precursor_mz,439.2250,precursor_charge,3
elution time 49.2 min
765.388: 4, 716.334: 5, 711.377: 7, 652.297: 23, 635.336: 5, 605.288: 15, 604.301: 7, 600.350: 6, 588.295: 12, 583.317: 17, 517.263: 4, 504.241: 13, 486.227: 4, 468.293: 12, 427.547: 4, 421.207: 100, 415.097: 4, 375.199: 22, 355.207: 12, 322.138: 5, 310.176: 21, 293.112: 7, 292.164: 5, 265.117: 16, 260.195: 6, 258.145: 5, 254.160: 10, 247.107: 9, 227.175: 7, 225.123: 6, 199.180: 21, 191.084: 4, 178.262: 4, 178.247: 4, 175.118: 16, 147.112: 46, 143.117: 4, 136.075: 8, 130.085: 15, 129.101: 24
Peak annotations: 175.118 = y1 +R, 375.199 = y3 +AE, 504.241 = y4 +E, 605.288 = y5 +T, 254.160 = b2 +RP, 355.207 = b3 +T, 468.293 = b4 +L, 583.317 = b5 +D, 292.164 = b5^2, 711.377 = b6 +Q, 486.227 = y4-H2O
Best candidate: RPTLDQTEAER
P(correct): 0.99
Precursor mass error: +0.3 ppm | Matched intensity: 26% | Backbone bonds with an ion: 8 of 10 | Neutral mass: 1314.653 Da | Order not shown by the fragments: R1-P2, A9-E10

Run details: The sample: organism: Saccharomyces cerevisiae. Proteolytic enzyme: trypsin. Precursors were fragmented using HCD.